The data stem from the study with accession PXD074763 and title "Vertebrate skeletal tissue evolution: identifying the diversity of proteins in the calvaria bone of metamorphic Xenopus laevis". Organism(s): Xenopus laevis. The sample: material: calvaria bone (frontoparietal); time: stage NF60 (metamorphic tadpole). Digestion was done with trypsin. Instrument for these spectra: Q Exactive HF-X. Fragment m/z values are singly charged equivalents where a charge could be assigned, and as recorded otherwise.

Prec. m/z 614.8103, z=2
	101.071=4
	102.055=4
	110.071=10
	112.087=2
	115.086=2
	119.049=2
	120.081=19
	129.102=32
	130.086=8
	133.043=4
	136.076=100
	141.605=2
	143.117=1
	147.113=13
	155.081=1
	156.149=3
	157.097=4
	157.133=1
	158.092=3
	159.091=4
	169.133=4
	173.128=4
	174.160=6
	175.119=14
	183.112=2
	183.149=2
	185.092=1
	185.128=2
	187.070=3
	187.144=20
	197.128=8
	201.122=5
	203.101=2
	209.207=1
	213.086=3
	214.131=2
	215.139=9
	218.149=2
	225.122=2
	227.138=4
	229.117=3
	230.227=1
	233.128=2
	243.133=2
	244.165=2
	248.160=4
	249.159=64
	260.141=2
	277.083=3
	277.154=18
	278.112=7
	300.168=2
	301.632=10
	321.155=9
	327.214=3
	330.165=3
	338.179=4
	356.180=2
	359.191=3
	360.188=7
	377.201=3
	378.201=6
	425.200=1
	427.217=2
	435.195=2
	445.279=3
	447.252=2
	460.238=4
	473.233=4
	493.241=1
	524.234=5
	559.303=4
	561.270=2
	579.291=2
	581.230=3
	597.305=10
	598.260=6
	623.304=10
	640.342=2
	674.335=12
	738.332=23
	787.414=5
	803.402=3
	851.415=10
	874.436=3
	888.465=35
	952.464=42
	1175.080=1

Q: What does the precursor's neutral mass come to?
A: That works out to 1227.606 Da: (m/z − 1.00728) × 2.

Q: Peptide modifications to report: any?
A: Yes, the peptide has oxidation on M7.

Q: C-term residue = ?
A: That is lysine (K).

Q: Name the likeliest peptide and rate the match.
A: YLTIDVM(+15.99)ETK
Posterior probability: 0.99
Lower-ranked matches: -

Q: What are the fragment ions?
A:
- 136.076: imm Y
- 249.159: a2
- 952.464: y8
- 888.465: y8-CH4SO
- 129.102: y1-H2O
- 738.332: y6
- 187.144: int LT-CO
- 277.154: b2
- 147.113: y1
- 674.335: y6-CH4SO
- 851.415: y7
- 623.304: y5
- 215.139: int LT
- 130.086: y1-NH3
- 197.128: int LT-H2O
- 360.188: b3-H2O
- 378.201: b3
- 524.234: y4
- 201.122: int ID-CO
- 787.414: y7-CH4SO
- 460.238: y4-CH4SO
- 559.303: y5-CH4SO
- 102.055: imm E
- 248.160: y2
- 330.165: int TID
- 229.117: int ID
- 359.191: y3-H2O
- 277.083: int M(+15.99)E
- 377.201: y3

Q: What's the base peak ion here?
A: m/z 136.076 is assigned as imm Y, that is, the immonium ion of tyrosine.

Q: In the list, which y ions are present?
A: y1, y2, y3, y4, y5, y6, y7 and y8.